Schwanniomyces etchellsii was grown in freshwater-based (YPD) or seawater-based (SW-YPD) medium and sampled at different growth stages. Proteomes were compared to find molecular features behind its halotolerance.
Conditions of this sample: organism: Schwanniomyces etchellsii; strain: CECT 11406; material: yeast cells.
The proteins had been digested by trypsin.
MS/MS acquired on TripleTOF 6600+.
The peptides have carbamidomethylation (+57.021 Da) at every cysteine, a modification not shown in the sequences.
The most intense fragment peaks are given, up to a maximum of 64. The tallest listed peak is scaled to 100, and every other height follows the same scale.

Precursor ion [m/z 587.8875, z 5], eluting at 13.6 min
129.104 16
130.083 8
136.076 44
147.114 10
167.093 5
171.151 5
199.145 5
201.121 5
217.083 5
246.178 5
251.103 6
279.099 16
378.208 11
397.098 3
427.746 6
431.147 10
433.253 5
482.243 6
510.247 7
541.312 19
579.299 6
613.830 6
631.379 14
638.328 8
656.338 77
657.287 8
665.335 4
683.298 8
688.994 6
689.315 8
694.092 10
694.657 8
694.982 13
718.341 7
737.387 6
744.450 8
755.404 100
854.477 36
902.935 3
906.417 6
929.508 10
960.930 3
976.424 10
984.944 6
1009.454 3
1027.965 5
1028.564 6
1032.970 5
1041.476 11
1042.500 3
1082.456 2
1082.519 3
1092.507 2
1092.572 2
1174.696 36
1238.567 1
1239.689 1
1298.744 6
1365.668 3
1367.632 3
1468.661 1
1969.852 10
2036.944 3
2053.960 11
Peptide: YDSTHGQYKGEVKSEGDSLVVDGHSIK
ID confidence: fairly high
Modifications: none | Chemical formula: C126H195N35O46 | Calculated monoisotopic mass: 2934.3995 Da | Matched intensity: 61% | Residues the ladder does not order: Y1-D2, S3-E15, G16-S18, G23-I26
Fragment ions: 129.104 y1-H2O, 136.076 imm Y, 147.114 y1, 171.151 int(VV-CO), 199.145 int(VV), 217.083 int(SE), 251.103 a2, 279.099 b2, 378.208 y7++, 427.746 y8++, 541.312 y5, 613.830 y12++, 638.328 y6-H2O, 656.338 y6, 694.657 b19+++, 737.387 y7-H2O, 755.404 y7, 854.477 y8, 976.424 b18-NH3++, 984.944 b18++, 1032.970 b19-NH3++, 1041.476 b19++